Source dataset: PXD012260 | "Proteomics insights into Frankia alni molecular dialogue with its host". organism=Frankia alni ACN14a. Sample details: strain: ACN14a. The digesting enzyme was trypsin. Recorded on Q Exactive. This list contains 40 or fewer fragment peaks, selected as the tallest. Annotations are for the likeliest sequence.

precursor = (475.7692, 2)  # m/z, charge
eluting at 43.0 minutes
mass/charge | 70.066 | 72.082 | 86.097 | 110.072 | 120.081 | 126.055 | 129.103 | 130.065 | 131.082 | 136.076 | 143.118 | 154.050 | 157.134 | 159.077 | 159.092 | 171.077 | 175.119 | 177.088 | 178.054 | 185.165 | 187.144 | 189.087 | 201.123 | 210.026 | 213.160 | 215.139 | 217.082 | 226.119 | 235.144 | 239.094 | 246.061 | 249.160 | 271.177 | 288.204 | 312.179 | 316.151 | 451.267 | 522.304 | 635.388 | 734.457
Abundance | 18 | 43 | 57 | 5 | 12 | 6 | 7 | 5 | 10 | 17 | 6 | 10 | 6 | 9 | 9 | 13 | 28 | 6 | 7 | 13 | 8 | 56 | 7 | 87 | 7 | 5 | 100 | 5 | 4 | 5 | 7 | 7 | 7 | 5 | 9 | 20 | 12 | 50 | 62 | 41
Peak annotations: 175.119 (y1); 288.204 (y2); 451.267 (y3); 522.304 (y4); 635.388 (y5); 734.457 (y6); 217.082 (b2); 316.151 (b3); 271.177 (y2-NH3); 189.087 (a2); 185.165 (int(VL-CO)); 213.160 (int(VL)); 72.082 (V immonium); 86.097 (L/I immonium); 136.076 (Y immonium)
Interpretation: SEVLAYLR
Estimated confidence: 0.99
Calculated mass: 949.5233 Da
Error: +0.6 ppm
Explained intensity: 65%
Bonds covered: 6 of 7
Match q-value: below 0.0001
Taxon: Frankia alni
Residues whose order the peaks leave open: S1-E2